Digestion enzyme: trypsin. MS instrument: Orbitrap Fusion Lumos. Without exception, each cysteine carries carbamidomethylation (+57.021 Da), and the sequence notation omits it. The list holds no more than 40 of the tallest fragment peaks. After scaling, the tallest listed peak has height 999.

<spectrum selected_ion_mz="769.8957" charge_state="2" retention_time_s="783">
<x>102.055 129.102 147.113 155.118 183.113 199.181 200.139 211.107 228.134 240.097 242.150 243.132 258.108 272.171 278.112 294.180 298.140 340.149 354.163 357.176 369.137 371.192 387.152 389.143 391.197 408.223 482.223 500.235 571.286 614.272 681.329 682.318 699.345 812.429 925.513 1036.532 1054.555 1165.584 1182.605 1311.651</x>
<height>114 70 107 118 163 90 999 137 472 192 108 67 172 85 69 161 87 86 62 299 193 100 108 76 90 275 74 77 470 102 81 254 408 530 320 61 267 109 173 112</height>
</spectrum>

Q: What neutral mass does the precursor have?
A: Take the m/z, subtract 1.00728, multiply what remains by 2, and you get 1537.777 Da.

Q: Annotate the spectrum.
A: 102.055: immonium E | 129.102: y1-18 | 147.113: y1 | 200.139: a2 | 211.107: b2-17 | 228.134: b2 | 240.097: int(EQ-18) | 242.150: int(IQ) | 243.132: int(LE) | 258.108: int(EQ) | 278.112: int(YN) | 294.180: y2 | 340.149: b3-17 | 357.176: b3 | 369.137: int(EQE-18) | 371.192: int(LEQ) | 387.152: int(EQE) | 391.197: y3-17 | 408.223: y3 | 500.235: int(LEQE) | 571.286: y4 | 614.272: b5 | 682.318: y5-17 | 699.345: y5 | 812.429: y6 | 925.513: y7 | 1054.555: y8 | 1165.584: y9-17 | 1182.605: y9 | 1311.651: y10

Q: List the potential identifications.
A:
#1 NLEQEIIQYNFK, 0.99

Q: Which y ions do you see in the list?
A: y1, y2, y3, y4, y5, y6, y7, y8, y9 and y10.

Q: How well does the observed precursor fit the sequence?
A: From the calculated m/z, 769.8961, an error of -0.5 ppm follows.